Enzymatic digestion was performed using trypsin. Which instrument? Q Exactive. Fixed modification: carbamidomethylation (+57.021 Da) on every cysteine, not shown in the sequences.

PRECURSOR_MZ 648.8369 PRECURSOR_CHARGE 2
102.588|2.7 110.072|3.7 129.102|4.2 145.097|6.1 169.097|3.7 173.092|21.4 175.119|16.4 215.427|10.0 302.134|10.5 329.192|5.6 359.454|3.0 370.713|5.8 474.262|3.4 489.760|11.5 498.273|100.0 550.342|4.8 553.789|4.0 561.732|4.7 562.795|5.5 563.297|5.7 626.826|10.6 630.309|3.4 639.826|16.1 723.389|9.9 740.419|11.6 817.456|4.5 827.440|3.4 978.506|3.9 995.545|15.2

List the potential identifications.
TAEPASPGTRPGR
Match probability: 99%

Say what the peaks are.
498.273 y10++; 173.092 b2; 175.119 y1; 639.826 precursor-H2O++; 995.545 y10; 740.419 y7; 489.760 y10-NH3++; 302.134 b3; 723.389 y7-NH3; 145.097 a2; 370.713 y7++; 563.297 y11++ isotope; 329.192 y3; 562.795 y11++; 553.789 y11-H2O++; 978.506 y10-NH3; 169.097 internal-PA; 827.440 y8

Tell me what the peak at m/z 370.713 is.
Identity of m/z 370.713: y7++ - the last 7 residues (PGTRPGR), charge 2+.